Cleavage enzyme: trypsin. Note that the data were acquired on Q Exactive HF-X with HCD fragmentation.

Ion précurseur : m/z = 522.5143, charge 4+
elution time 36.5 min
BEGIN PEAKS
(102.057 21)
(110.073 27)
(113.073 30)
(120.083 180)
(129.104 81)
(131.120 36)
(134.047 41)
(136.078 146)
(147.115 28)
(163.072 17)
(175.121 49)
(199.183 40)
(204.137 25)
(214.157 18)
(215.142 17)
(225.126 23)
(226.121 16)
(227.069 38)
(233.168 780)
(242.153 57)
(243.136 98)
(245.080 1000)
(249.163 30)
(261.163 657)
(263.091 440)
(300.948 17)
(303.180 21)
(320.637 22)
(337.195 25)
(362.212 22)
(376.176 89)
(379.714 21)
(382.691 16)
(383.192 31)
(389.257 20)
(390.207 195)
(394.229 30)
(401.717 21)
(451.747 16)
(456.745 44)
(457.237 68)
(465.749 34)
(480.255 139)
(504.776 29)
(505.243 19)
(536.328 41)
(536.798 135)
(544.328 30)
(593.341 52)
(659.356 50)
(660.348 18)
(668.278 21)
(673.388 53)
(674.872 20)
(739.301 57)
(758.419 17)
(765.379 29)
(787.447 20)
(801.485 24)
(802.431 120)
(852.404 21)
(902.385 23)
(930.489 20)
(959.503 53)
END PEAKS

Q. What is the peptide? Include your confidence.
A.
  ANHNC[Carbamidomethyl]AAYLIGDKDQIQR [99%]

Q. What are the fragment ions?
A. imm. H (110.073), imm. Y (136.078), y_1+ (175.121), y_2+ (303.180), y_6++ (394.229), y_7++ (451.747), y_8++ (480.255), y_9++ (536.798), y_4+ (544.328), y_10++ (593.341), y_5+ (659.356), y_11++ (674.872), b_7+ (739.301), y_6+ (787.447), y_8+ (959.503)

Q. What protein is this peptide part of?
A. YigZ family protein (RAK27_08940, A0AAW9K1X8, Carnobacterium maltaromaticum), residues 52 to 69.

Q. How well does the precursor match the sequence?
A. The theoretical value, m/z 522.5076, yields a relative error of +12.8 ppm.

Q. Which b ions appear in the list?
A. b7.